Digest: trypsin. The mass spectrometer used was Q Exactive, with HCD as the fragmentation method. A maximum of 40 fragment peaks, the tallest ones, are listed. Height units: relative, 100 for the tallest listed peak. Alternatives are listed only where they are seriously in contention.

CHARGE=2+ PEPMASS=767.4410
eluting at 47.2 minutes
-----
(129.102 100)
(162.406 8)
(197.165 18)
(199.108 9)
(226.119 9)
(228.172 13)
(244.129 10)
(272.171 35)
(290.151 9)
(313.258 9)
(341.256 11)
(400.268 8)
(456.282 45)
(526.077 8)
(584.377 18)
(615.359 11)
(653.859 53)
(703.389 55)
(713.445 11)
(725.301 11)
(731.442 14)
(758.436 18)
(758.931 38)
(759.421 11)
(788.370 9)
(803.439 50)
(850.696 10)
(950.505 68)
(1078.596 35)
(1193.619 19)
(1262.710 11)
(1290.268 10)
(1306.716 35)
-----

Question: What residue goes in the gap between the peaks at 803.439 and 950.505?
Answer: That is a gap of 147.066, so it matches phenylalanine (F) (residue mass 147.068).

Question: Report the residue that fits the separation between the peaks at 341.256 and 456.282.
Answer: The step is 115.026; aspartate (D) has residue mass 115.027 and matches it.

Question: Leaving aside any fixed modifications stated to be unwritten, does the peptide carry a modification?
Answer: No, none.

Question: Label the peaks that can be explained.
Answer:
y2 +PR	272.171
y3 +K	400.268
y5 +SQ	615.359
y7 +ST	803.439
y8 +F	950.505
y9 +K	1078.596
y10 +D	1193.619
y11 +I	1306.716
y11++	653.859
y12++ +V	703.389
b2 +KV	228.172
b3 +I	341.256
b4 +D	456.282
b5 +K	584.377
b6 +F	731.442
b11	1262.710
b6-H2O	713.445
a3	313.258
p-H2O++	758.436
p-NH3++	758.931
internal-DK	244.129

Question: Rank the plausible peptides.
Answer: KVIDKFSTSQKPR
Match probability: 0.99
Lower-ranked matches: n/a